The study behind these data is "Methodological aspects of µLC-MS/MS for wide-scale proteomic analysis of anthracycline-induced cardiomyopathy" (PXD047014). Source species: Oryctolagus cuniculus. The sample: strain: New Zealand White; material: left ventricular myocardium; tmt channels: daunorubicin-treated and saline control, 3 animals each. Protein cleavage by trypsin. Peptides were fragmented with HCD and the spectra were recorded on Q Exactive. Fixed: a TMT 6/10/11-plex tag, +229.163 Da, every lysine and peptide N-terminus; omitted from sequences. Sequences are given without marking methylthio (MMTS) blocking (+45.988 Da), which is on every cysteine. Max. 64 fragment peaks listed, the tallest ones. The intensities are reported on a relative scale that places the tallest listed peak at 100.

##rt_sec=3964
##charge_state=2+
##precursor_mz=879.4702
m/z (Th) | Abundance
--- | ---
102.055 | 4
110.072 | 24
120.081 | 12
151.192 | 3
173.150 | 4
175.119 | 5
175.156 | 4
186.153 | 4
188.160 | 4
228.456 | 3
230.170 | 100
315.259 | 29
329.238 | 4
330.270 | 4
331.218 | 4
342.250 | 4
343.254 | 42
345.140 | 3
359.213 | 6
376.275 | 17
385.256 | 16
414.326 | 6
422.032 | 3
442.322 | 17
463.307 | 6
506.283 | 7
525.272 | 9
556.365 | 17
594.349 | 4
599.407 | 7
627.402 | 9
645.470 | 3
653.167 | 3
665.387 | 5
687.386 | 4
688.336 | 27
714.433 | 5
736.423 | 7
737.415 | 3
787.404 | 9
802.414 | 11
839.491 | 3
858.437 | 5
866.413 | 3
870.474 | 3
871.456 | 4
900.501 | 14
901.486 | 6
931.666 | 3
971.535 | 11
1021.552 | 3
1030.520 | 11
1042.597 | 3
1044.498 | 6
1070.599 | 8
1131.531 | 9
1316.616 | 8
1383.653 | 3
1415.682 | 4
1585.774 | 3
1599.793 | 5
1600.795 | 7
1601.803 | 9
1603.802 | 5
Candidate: LVNASGEAVYCK
Reliability: firm, 99%
Mods: only the fixed ones | Elemental formula: C71[13C]8H130N16[15N]2O22S2 | Precursor error: +0.1 ppm | Matched intensity: 62% | Bonds covered: 10 of 11 | Order taken from the database: G6-E7
Peak annotations:
376.275	y(1)
525.272	y(2)
688.336	y(3)
787.404	y(4)
858.437	y(5)
1044.498	y(7)
1131.531	y(8)
1316.616	y(10)
1415.682	y(11)
343.254	b(1)
442.322	b(2)
556.365	b(3)
627.402	b(4)
714.433	b(5)
900.501	b(7)
971.535	b(8)
1070.599	b(9)
315.259	a(1)
414.326	a(2)
599.407	a(4)
345.140	ASGE internal
102.055	immonium E
230.170	cleaved tag